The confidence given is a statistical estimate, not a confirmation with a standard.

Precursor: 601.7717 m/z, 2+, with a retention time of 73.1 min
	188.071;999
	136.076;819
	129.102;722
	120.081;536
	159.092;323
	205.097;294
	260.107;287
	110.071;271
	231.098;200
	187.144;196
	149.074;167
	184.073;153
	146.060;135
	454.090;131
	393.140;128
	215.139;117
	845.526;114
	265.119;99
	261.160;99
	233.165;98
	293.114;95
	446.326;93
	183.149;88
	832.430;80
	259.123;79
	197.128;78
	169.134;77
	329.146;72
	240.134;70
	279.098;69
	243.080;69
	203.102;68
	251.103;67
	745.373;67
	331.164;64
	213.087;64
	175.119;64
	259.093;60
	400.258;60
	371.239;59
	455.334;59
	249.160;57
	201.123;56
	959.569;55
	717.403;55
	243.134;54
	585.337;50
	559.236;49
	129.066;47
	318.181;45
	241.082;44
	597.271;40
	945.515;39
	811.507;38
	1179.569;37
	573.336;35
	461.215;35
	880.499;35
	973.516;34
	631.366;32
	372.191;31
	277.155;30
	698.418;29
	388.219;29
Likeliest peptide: TEVNDYYLW
Probability correct: 98%
Chemical formula: C57H75N11O18
Protein: Interferon-induced transmembrane protein 10 (IFITM10, A6NMD0)
Position in protein: 148-156
Order not shown by the fragments: T1-E2, V3-D5
Peak assignments:
y_1 +W: 205.097
y_2 +L: 318.181
b_2 +TE: 231.098
b_5 +VND: 559.236
b_2-H2O: 213.087
a_2: 203.102
internal VND: 329.146
internal NDY: 393.140
imm(Y): 136.076
imm(W): 159.092

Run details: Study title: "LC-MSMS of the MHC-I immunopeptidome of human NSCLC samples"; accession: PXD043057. Species of origin: Homo sapiens. Recorded for this sample: material: lung tumor tissue; clinical group: non-small cell lung carcinoma; extract: MHC class I immunoprecipitation (W6/32), eluted peptides. Protease: none. MS used: orbitrap.